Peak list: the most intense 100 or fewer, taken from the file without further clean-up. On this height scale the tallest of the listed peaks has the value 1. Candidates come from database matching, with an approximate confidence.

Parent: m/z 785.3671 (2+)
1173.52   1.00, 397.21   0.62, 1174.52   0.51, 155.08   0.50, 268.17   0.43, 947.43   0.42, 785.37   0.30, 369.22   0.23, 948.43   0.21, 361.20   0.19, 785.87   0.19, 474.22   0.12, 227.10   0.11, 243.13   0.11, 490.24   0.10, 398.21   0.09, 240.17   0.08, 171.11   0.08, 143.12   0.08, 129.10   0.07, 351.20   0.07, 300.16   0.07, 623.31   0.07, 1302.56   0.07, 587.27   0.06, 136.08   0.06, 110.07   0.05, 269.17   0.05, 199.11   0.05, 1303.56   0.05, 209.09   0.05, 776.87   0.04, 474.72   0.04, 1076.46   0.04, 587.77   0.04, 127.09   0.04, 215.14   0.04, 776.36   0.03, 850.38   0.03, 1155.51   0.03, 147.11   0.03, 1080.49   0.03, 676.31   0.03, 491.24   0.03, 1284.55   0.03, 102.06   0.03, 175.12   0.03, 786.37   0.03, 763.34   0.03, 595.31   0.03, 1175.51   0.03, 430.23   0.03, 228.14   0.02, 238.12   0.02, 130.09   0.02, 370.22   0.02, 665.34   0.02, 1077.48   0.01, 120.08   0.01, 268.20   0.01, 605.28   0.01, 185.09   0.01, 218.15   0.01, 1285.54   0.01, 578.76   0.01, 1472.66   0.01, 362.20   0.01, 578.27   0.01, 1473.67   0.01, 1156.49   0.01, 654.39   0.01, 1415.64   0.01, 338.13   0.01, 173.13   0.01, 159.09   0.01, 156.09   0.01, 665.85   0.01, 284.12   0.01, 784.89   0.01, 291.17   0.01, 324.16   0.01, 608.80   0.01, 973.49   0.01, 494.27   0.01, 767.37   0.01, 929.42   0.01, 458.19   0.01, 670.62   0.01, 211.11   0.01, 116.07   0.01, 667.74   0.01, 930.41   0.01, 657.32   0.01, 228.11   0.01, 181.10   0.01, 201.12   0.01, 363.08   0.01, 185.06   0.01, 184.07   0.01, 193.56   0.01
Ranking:
1. PGLEPEPSSADEWR | confident, 99%
Modified residues: none | Bonds covered: 11 of 13 | Protein's organism: Homo sapiens | Residues the ladder does not order: P1-G2, A10-D11
Fragment ions: 102.06 imm. E | 127.09 a2 | 143.12 internal GL-CO | 155.08 b2 | 156.09 b2 iso1 | 159.09 imm. W | 171.11 internal GL | 175.12 y1 | 185.09 internal PS | 199.11 internal EP-CO | 209.09 internal EP-H2O | 215.14 internal LE-CO | 227.10 internal EP | 228.11 internal EP iso1 | 240.17 a3 | 243.13 internal LE | 268.17 b3 | 269.17 b3 iso1 | 300.16 internal GLE | 324.16 internal PEP | 361.20 y2 | 362.20 y2 iso1 | 369.22 a4 | 370.22 a4 iso1 | 397.21 b4 | 398.21 b4 iso1 | 458.19 internal PSSAD | 474.22 y8(2+) | 474.72 y8(2+) iso1 | 490.24 y3 | 491.24 y3 iso1 | 494.27 b5 | 578.27 y10-H2O(2+) | 578.76 y10-H2O(2+) iso1 | 587.27 y10(2+) | 587.77 y10(2+) iso1 | 595.31 a6 | 623.31 b6 | 676.31 y5 | 763.34 y6 | 776.36 precursor-H2O(2+) | 776.87 precursor-H2O(2+) iso1 | 785.37 precursor(2+) | 785.87 precursor(2+) iso1 | 786.37 precursor(2+) iso2 | 850.38 y7 | 929.42 y8-H2O | 947.43 y8 | 948.43 y8 iso1 | 1076.46 y9 | 1080.49 b11 | 1155.51 y10-H2O | 1156.49 y10-NH3 | 1173.52 y10 | 1174.52 y10 iso1 | 1284.55 y11-H2O | 1285.54 y11-H2O iso1 | 1302.56 y11 | 1303.56 y11 iso1 | 1415.64 y12

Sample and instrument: Organism: Homo sapiens. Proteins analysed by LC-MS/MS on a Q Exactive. Conditions of this sample: method: Q Exactive, LC-MS/MS. The protein sample was treated with trypsin for digestion. Dissociation method: HCD.